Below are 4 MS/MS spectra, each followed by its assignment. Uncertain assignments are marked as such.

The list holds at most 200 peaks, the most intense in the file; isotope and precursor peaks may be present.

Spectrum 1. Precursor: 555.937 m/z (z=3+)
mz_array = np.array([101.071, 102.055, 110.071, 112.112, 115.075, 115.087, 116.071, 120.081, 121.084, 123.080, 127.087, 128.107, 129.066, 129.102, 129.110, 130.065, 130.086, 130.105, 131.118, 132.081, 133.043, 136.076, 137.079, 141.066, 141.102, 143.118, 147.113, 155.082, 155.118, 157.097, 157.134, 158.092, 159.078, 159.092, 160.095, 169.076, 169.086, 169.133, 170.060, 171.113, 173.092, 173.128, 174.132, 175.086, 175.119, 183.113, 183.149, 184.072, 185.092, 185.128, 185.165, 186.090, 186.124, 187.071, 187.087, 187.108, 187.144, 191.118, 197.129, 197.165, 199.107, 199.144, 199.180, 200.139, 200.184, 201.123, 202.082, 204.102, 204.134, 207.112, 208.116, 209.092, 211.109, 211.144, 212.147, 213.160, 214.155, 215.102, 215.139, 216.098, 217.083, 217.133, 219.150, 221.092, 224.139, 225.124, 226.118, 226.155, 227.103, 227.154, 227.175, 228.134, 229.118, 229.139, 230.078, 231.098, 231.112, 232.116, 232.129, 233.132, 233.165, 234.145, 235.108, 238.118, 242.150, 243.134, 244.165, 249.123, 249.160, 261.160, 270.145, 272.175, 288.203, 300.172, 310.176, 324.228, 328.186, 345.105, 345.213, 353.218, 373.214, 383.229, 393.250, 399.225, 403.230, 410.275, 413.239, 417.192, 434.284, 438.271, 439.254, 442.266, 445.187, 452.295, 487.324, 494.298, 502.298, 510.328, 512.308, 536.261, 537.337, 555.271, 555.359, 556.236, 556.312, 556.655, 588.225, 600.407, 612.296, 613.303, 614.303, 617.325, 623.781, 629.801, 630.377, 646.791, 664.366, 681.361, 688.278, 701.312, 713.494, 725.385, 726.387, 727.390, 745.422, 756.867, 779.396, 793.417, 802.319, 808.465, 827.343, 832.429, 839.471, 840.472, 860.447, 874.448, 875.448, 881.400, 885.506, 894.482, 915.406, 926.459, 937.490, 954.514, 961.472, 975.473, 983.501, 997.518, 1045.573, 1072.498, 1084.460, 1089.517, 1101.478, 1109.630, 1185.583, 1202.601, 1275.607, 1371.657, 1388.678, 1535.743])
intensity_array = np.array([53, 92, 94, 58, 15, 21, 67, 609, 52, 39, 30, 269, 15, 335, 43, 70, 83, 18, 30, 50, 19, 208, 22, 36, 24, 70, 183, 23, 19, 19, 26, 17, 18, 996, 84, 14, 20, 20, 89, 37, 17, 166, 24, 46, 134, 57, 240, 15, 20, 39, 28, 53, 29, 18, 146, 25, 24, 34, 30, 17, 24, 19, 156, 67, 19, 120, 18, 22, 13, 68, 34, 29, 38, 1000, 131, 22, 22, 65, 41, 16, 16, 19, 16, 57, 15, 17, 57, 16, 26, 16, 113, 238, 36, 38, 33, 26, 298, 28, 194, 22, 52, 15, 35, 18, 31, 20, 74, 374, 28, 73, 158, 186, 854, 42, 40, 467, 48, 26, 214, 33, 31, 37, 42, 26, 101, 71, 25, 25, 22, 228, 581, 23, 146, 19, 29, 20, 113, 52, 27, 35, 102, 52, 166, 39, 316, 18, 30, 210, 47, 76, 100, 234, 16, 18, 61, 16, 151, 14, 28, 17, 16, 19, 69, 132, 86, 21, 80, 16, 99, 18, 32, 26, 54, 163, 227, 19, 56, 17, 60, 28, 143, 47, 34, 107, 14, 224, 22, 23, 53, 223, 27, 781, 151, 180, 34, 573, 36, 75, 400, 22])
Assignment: EFWLNDDKDVDLR as its M+1 isotope - near certain, 99%
Calculated monoisotopic mass: 1663.7842 Da
Share of listed intensity explained: 35%
Order not fixed by the main ion series: none
Marked peaks: 175.119 = y1; 288.203 = y2; 403.230 = y3; 502.298 = y4; 617.325 = y5; 745.422 = y6; 373.214 = y6^2; 860.447 = y7; 975.473 = y8; 1089.517 = y9; 1202.601 = y10; 1388.678 = y11; 1535.743 = y12; 158.092 = y1-NH3; 1072.498 = y9-NH3; 536.261 = y9-H2O^2; 1185.583 = y10-NH3; 1371.657 = y11-NH3; 445.187 = b3-H2O; 102.055 = a1; 249.123 = a2; 328.186 = int(VDL); 345.105 = int(NDD); 120.081 = Imm-F; 159.092 = Imm-W; 121.084 = Imm-F 13C; 160.095 = Imm-W 13C

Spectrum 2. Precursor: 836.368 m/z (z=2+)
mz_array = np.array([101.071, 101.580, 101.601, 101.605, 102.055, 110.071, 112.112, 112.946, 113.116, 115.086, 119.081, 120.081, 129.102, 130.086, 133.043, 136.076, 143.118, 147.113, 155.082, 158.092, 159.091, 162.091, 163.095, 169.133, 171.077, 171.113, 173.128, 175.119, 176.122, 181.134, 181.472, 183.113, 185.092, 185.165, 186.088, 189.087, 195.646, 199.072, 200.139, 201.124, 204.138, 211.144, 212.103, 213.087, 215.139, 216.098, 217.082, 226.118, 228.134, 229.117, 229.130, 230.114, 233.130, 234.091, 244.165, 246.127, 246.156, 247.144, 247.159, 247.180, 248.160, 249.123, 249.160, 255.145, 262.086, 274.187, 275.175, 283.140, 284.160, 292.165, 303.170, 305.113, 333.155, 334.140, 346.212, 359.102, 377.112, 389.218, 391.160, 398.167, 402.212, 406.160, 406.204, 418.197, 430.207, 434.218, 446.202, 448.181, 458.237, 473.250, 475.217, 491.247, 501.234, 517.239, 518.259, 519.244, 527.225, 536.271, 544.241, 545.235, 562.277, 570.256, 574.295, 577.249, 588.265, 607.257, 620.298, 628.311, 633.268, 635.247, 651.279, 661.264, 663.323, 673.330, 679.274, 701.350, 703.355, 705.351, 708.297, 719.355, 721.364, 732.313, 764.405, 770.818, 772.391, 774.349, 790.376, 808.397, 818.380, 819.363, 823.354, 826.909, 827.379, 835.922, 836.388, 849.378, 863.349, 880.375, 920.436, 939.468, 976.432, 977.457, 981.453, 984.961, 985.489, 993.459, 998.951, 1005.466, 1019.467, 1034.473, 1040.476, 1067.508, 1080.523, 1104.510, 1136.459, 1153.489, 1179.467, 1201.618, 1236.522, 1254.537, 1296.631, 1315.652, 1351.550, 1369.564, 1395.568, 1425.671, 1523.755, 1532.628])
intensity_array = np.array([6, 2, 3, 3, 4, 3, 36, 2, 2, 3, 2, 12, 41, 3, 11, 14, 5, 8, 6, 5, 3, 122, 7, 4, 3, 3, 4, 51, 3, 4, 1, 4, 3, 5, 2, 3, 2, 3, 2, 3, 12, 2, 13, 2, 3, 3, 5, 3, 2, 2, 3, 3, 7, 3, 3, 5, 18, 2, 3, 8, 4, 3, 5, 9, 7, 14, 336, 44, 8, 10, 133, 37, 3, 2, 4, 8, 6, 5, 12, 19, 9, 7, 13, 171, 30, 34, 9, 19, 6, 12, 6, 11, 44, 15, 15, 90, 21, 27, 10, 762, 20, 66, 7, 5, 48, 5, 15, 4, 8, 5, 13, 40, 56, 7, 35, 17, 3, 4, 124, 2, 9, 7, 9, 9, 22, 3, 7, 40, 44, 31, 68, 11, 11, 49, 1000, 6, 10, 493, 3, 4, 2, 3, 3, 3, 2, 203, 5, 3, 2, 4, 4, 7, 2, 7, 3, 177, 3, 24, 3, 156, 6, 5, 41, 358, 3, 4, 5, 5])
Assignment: [+26.0157]-IYDTC[+57.0215]IGC[+57.0215]TQC[+57.0215]VR - likely, 75%; else another sequence or form - long shot, 25%
Marked peaks: 175.119 = y1; 274.187 = y2; 434.218 = y3; 562.277 = y4; 663.323 = y5; 823.354 = y6; 880.375 = y7; 993.459 = y8; 1153.489 = y9; 577.249 = y9^2; 1254.537 = y10; 1369.564 = y11; 1532.628 = y12; 303.170 = b2; 418.197 = b3; 519.244 = b4; 679.274 = b5; 849.378 = b7; 158.092 = y1-NH3; 863.349 = y7-NH3; 976.432 = y8-NH3; 1136.459 = y9-NH3; 1236.522 = y10-H2O; 1351.550 = y11-H2O; 501.234 = b4-H2O; 661.264 = b5-H2O; 774.349 = b6-H2O; 112.112 = a1; 275.175 = a2; 491.247 = a4; 651.279 = a5; 143.118 = int(IG-CO); 171.113 = int(IG); 189.087 = int(DT-CO); 199.072 = int(DT-H2O); 212.103 = int(TQ-H2O); 217.082 = int(DT); 230.114 = int(TQ); 234.091 = int(TC[+57.0215]-CO); 262.086 = int(TC[+57.0215]); 359.102 = int(DTC[+57.0215]-H2O); 377.112 = int(DTC[+57.0215]); 101.071 = Imm-Q; 133.043 = Imm-C(cam); 136.076 = Imm-Y; 113.116 = a1 13C; 176.122 = y1 13C

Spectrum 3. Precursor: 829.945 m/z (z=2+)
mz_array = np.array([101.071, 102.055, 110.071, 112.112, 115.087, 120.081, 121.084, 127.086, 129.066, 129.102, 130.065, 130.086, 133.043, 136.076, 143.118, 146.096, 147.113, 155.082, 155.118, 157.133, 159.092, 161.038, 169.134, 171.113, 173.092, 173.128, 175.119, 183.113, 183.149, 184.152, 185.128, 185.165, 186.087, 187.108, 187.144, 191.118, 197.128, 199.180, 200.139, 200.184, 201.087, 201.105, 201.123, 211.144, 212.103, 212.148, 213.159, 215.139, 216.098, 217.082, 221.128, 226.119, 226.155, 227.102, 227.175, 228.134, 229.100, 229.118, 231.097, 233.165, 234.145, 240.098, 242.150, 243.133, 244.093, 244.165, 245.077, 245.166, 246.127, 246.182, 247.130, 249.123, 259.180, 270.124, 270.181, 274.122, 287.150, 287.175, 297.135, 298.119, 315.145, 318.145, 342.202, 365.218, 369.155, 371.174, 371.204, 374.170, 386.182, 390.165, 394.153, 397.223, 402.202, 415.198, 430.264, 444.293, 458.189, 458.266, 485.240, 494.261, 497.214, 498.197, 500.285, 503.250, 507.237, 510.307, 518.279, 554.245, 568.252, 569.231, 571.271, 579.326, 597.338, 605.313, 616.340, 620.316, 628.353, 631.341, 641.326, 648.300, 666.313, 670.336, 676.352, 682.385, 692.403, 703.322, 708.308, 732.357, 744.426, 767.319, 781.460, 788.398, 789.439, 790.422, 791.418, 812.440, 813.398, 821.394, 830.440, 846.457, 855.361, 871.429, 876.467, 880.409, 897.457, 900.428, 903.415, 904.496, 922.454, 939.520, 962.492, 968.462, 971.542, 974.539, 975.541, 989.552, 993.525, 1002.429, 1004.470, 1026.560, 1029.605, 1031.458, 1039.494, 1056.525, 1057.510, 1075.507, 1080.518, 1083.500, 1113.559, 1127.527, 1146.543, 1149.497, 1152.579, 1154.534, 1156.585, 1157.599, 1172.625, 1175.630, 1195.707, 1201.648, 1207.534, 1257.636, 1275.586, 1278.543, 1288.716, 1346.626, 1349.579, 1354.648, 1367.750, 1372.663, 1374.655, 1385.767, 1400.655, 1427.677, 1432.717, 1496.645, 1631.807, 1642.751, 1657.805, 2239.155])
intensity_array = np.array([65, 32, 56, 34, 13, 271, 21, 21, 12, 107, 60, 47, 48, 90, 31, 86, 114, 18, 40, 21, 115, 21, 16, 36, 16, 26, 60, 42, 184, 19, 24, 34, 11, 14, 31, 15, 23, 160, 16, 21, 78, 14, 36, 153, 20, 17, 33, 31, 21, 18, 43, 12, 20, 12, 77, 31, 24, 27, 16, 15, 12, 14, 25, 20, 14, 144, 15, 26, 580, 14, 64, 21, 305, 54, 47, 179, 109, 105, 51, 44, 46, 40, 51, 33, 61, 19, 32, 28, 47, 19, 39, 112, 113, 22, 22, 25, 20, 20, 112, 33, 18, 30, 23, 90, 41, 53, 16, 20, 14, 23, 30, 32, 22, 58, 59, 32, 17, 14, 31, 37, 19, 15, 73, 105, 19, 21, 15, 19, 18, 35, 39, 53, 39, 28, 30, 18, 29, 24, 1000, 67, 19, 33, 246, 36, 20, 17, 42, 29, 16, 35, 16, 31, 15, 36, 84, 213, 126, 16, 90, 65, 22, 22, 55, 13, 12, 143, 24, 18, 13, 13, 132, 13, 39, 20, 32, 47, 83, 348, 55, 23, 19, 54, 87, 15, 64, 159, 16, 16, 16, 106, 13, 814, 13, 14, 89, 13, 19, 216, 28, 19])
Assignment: C[+57.0215]IPLWLSLASLEEK - near certain, 99%
Calculated monoisotopic mass: 1657.8749 Da
Share of listed intensity explained: 29%
Peptide ends: one end was not made by the enzyme
Order not fixed by the main ion series: C1-I2, L11-E13
Marked peaks: 147.113 = y1; 518.279 = y4; 605.313 = y5; 676.352 = y6; 789.439 = y7; 876.467 = y8; 989.552 = y9; 1175.630 = y10; 1288.716 = y11; 1385.767 = y12; 274.122 = b2; 371.174 = b3; 670.336 = b5; 129.102 = y1-H2O; 130.086 = y1-NH3; 971.542 = y9-H2O; 1367.750 = y12-H2O; 133.043 = a1; 246.127 = a2; 397.223 = int(PLW); 500.285 = int(LWLS); 510.307 = int(IPLW); 597.338 = int(PLWLS); 102.055 = Imm-E; 159.092 = Imm-W; 247.130 = a2 13C

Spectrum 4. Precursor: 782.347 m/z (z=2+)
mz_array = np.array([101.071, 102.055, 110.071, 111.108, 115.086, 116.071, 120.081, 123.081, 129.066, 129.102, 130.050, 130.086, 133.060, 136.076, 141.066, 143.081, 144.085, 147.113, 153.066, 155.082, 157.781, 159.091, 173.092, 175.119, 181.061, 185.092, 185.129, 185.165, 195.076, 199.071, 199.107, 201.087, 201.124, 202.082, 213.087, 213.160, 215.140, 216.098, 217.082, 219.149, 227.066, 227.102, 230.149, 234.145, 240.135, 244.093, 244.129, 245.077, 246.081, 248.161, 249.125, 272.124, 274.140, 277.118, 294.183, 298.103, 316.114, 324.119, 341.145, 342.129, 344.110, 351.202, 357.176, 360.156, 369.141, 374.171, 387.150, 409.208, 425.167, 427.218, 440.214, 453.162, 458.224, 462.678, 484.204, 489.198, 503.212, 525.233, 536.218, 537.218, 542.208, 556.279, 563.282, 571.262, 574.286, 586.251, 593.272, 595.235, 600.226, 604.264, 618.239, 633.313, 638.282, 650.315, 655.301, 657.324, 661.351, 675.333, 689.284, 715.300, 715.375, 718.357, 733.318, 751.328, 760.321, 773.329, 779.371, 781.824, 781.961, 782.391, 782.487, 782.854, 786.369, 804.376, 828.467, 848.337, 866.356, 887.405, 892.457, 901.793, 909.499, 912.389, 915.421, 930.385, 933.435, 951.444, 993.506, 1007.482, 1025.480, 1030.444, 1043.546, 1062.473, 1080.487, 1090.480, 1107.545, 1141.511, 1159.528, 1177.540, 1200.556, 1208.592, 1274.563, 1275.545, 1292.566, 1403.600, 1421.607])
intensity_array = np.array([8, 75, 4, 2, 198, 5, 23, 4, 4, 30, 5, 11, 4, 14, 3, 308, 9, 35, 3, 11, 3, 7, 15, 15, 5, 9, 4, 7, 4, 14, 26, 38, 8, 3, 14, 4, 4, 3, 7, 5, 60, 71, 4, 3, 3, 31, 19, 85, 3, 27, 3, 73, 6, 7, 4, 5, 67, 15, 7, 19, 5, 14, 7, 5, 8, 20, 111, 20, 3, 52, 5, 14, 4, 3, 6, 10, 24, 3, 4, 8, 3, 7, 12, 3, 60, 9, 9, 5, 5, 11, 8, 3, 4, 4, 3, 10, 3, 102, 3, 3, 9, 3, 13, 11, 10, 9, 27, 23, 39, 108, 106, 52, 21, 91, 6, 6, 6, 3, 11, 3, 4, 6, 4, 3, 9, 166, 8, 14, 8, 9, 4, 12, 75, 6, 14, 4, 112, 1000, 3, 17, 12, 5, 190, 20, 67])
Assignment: none found

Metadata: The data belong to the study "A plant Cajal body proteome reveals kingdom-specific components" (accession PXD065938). Sample from Nicotiana benthamiana. Protease: trypsin. Charge deconvolution was applied to those fragments whose charge was readable.